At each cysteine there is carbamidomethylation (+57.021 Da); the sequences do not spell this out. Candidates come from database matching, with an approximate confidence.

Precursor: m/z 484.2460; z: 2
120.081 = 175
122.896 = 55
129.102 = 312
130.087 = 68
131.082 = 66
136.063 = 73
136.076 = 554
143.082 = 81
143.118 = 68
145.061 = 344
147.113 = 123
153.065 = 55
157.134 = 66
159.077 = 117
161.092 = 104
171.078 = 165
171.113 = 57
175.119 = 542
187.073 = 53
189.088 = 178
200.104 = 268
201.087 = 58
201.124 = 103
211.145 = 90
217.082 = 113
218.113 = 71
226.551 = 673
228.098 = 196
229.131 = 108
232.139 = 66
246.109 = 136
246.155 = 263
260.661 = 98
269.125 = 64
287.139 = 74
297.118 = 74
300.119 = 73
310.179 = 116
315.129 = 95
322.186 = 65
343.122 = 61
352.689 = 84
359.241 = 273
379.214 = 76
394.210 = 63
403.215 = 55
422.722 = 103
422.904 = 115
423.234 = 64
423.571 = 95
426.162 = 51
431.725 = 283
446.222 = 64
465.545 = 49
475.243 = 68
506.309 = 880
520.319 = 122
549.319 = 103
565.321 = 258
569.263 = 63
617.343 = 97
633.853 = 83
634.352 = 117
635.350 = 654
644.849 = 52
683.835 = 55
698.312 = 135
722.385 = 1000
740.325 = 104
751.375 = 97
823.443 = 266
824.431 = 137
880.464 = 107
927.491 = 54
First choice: SGTSEFLAR (very high)
Modifications: none | Monoisotopic mass: 966.4771 Da | Precursor mass error: +0.4 ppm | Bond coverage: 8 of 8 | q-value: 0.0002 | Measured neutral mass: 966.477 Da
Marked peaks: {"120.081": "Imm-F", "131.082": "internal GT-CO", "145.061": "b2", "159.077": "internal GT", "161.092": "internal TS-CO", "171.078": "internal TS-H2O", "175.119": "y1", "189.088": "internal TS", "217.082": "internal SE", "218.113": "a3", "228.098": "b3-H2O", "229.131": "y2-NH3", "246.109": "b3", "246.155": "y2", "315.129": "b4-H2O", "352.689": "y6-H2O^2", "359.241": "y3", "403.215": "y7-H2O^2", "431.725": "y8-H2O^2", "475.243": "precursor-H2O^2", "506.309": "y4", "617.343": "y5-H2O", "635.350": "y5", "722.385": "y6", "880.464": "y8"}

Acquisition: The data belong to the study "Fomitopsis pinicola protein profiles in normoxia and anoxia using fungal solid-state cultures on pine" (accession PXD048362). The sample was prepared from Fomitopsis pinicola. Proteins were proteolysed with trypsin. MS/MS acquired on Orbitrap Exploris 480.